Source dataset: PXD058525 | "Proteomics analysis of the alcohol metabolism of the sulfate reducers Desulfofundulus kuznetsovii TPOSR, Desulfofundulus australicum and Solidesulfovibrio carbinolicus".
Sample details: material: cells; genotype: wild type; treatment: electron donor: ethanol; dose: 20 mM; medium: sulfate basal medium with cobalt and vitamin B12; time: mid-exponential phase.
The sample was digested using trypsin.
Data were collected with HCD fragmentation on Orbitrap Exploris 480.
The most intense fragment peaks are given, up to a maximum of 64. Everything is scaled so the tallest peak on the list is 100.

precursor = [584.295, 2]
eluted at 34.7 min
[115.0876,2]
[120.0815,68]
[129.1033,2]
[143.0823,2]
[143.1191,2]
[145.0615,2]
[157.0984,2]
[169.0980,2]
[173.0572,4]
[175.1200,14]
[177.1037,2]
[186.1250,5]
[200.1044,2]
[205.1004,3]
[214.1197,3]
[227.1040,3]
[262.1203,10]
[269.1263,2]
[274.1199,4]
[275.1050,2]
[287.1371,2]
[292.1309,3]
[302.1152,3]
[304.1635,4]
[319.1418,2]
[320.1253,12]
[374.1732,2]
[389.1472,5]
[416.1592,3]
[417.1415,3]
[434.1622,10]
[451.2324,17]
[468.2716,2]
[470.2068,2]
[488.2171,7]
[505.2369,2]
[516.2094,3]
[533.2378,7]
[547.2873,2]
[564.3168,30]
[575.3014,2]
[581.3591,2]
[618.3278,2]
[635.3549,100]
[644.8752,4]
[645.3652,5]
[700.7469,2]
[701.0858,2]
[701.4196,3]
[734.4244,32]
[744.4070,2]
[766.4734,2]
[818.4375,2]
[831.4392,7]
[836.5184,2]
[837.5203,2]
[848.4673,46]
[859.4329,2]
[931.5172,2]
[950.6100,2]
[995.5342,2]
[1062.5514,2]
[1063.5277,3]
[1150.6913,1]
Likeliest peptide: DGFNVALFER
Confidence: firm, 99%
Other candidates: none found
Chemical formula: C53H78N14O16
Calculated mass: 1166.5720 Da
Bonds covered: 8 of 9
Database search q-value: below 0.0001
Source protein: Thiamine thiazole synthase (thi4, A0A4P6HJW4)
Residues whose order the peaks leave open: D1-G2
Peak identities: y5 = 635.3549 | F immonium = 120.0815 | y7 = 848.4673 | y6 = 734.4244 | y4 = 564.3168 | y3 = 451.2324 | y1 = 175.1200 | b3 = 320.1253 | int(FN) = 262.1203 | b5 = 533.2378 | y7-NH3 = 831.4392 | int(NV-CO) = 186.1250 | y2 = 304.1635 | b2 = 173.0572 | b5-NH3 = 516.2094 | b3-H2O = 302.1152 | b4-NH3 = 417.1415 | int(NV) = 214.1197 | a3 = 292.1309 | b4-H2O = 416.1592 | int(GF) = 205.1004 | y2-NH3 = 287.1371 | y8 = 995.5342 | int(GFN) = 319.1418 | y5-NH3 = 618.3278 | a2 = 145.0615 | y4-NH3 = 547.2873 | int(GF-CO) = 177.1037